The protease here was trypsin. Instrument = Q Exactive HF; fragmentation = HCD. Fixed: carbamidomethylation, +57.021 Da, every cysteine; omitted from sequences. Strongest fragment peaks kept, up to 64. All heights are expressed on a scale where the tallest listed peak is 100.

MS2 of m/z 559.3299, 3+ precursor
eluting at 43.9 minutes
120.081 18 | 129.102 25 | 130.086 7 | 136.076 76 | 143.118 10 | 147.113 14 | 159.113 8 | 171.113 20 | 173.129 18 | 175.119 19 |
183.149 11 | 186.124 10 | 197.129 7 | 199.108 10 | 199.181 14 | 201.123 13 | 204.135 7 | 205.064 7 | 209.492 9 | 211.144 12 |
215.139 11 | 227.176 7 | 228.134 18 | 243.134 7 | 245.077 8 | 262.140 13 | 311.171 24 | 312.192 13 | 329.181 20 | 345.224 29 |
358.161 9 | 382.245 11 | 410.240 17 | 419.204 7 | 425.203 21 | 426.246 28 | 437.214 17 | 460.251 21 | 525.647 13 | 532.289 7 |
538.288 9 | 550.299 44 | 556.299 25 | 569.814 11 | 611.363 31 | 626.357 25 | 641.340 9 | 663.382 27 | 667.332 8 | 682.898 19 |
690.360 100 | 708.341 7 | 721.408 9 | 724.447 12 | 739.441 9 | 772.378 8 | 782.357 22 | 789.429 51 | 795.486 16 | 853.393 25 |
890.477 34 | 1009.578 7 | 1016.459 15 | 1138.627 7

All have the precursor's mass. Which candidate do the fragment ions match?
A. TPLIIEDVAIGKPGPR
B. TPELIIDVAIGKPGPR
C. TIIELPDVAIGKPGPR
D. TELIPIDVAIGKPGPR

Candidate A, TPLIIEDVAIGKPGPR. b and y ions matched: 13 for A, 8 for B, 7 for C and 6 for D.

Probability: 99%
Ions assigned:
- a2, 171.11
- y1, 175.12
- b2, 199.11
- b3, 312.19
- y4, 426.25
- y15^3+, 525.65
- y11^2+, 569.81
- y6, 611.36
- y12^2+, 626.36
- y13^2+, 682.90
- y7, 724.45
- y14^2+, 739.44
- y8, 795.49
- y10, 1009.58
- y11, 1138.63
Likely co-fragmented peptide: EHGLIIYADEIYDK, 3+, precursor 560.28. Ions: y1 147.11, y2 262.14, y3 425.20, b4 437.21, y4 538.29, b5 550.30, b6 663.38, y5 667.33, y6 782.36, y7 853.39, y8 1016.46